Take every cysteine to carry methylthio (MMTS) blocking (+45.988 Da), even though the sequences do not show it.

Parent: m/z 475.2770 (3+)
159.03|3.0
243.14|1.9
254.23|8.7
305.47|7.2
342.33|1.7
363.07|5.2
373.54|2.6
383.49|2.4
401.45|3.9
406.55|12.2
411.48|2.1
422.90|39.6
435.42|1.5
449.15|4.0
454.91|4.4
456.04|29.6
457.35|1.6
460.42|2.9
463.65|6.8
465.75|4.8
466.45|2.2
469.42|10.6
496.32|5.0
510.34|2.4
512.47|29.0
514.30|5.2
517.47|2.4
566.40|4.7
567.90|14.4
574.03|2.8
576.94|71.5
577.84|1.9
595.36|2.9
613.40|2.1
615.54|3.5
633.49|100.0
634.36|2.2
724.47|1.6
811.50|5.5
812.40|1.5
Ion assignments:
| m/z | ion |
|---|---|
| 633.49 | y11^2+ |
| 576.94 | y10^2+ |
| 422.90 | y11^3+ |
| 456.04 | y8^2+ |
| 512.47 | y9^2+ |
| 567.90 | y10-H2O^2+ |
| 406.55 | y7^2+ |
| 469.42 | prec-H2O^3+ |
| 254.23 | b3-H2O |
| 811.50 | y7 |
| 514.30 | b5 |
| 496.32 | b5-H2O |
| 159.03 | b2 |
| 595.36 | b6-H2O |
| 510.34 | y4 |
| 613.40 | b6 |
| 724.47 | y6 |
| 812.40 | y7 isotope |
Assignment: GTIEIVSDVHILK (99%)
Modifications: none
Elemental formula: C64H110N16O20
Intensity explained: 83%
Protein: 60S acidic ribosomal protein P0 (BEMITA_LOCUS13547, A0A9P0ALH3)
Location: 150-162
Organism: Bemisia tabaci
Neutral mass: 1422.809 Da
Residues the ladder does not order: G1-T2, D8-V9, H10-K13

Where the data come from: Species sampled: Bemisia tabaci. Sample conditions: material: whole adult insects; medium: cotton seedlings. Peptides were produced with trypsin as the protease. Acquisition was done on LTQ Orbitrap Velos. Expect fragment mass errors of up to 0.5 m/z.